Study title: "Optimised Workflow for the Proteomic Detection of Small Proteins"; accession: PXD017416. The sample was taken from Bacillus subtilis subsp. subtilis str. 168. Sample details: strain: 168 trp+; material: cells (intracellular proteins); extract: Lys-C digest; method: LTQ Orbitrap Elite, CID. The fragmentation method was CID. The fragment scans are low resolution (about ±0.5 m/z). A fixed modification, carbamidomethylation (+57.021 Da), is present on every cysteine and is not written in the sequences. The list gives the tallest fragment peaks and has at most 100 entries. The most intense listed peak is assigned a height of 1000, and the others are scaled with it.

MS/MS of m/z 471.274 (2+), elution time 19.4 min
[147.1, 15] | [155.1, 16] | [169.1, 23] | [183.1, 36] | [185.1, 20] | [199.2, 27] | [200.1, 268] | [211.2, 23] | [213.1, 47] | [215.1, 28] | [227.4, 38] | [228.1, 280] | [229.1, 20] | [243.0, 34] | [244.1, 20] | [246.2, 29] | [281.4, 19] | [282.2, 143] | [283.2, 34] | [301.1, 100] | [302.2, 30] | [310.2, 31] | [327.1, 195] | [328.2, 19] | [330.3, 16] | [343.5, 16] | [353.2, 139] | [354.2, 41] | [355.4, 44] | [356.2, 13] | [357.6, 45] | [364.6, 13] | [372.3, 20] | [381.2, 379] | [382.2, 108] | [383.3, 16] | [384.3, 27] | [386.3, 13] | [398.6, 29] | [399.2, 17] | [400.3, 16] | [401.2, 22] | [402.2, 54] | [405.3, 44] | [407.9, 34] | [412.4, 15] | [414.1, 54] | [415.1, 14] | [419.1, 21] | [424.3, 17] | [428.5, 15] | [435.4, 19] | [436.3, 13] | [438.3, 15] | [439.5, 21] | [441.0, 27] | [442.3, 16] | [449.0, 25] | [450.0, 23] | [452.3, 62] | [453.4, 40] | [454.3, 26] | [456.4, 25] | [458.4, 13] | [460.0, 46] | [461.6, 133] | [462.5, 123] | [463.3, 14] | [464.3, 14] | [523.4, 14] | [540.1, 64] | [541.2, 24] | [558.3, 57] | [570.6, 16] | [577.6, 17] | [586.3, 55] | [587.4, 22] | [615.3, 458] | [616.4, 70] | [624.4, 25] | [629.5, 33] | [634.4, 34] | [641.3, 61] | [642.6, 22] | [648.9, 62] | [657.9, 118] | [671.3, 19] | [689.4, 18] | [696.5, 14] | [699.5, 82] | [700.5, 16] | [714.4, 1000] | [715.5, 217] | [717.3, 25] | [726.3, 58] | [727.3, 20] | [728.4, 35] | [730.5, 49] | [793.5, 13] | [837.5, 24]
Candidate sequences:
* NIVGGVTPGK (99%)
PTMs: none | Theoretical neutral mass: 940.5342 Da | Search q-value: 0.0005 | Source protein: Succinate--CoA ligase [ADP-forming] subunit alpha (sucD, P80865) | Protein positions: 34-43 | Protein's organism: Bacillus subtilis | Neutral mass: 940.533 Da
Marked peaks: a2 = 200.1, b2-NH3 = 211.2, b2 = 228.1, y3 = 301.1, b3-NH3 = 310.2, b3 = 327.1, y4 = 402.2, y6 = 558.3, y7 = 615.3, y7 M+1 = 616.4, b7-NH3 = 624.4, b7 = 641.3, y8 = 714.4, y8 M+1 = 715.5